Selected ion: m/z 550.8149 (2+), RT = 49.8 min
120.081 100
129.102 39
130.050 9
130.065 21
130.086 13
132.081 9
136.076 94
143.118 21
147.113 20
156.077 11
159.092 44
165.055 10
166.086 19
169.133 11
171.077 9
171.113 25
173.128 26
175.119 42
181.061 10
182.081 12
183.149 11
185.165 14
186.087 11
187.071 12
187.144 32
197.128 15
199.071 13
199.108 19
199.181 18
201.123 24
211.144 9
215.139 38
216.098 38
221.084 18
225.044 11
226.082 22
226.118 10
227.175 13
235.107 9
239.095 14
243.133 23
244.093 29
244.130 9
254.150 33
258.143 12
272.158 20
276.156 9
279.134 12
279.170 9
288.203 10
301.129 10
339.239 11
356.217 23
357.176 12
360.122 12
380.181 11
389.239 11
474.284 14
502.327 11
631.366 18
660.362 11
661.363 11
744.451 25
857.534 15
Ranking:
1. NELIELLEK, probability 99%
Modified residues: none
Formula: C49H85N11O17
Calculated monoisotopic mass: 1099.6125 Da
Precursor mass error: +2.5 ppm
Matched intensity: 22%
Bond coverage: 7 of 8
Measured neutral mass: 1099.615 Da
Peptide ends: one end was not made by the enzyme
Annotated peaks:
120.081 100 unknown
129.102 39 y_1-H2O+
130.050 9 unknown
130.065 21 unknown
130.086 13 y_1-NH3+
132.081 9 unknown
136.076 94 unknown
143.118 21 unknown
147.113 20 y_1+
156.077 11 unknown
159.092 44 unknown
165.055 10 unknown
166.086 19 unknown
169.133 11 unknown
171.077 9 unknown
171.113 25 unknown
173.128 26 unknown
175.119 42 unknown
181.061 10 unknown
182.081 12 unknown
183.149 11 unknown
185.165 14 unknown
186.087 11 unknown
187.071 12 unknown
187.144 32 unknown
197.128 15 unknown
199.071 13 unknown
199.108 19 unknown
199.181 18 unknown
201.123 24 unknown
211.144 9 unknown
215.139 38 unknown
216.098 38 a_2+
221.084 18 unknown
225.044 11 unknown
226.082 22 b_2-H2O+
226.118 10 unknown
227.175 13 unknown
235.107 9 unknown
239.095 14 unknown
243.133 23 unknown
244.093 29 b_2+
244.130 9 unknown
254.150 33 unknown
258.143 12 y_2-H2O+
272.158 20 unknown
276.156 9 y_2+
279.134 12 unknown
279.170 9 unknown
288.203 10 unknown
301.129 10 unknown
339.239 11 unknown
356.217 23 unknown
357.176 12 b_3+
360.122 12 unknown
380.181 11 unknown
389.239 11 y_3+
474.284 14 unknown
502.327 11 y_4+
631.366 18 y_5+
660.362 11 unknown
661.363 11 unknown
744.451 25 y_6+
857.534 15 y_7+

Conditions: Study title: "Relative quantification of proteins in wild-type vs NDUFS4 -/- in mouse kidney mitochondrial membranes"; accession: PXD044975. The biological material was derived from Mus musculus. The sample: material: kidney mitochondrial membranes; genotype: Ndufs4 knockout (-/-); health: Leigh syndrome model; time: age 4-5 weeks. The protein sample was treated with trypsin for digestion. Mass spectrometer Q Exactive HF, fragmentation HCD.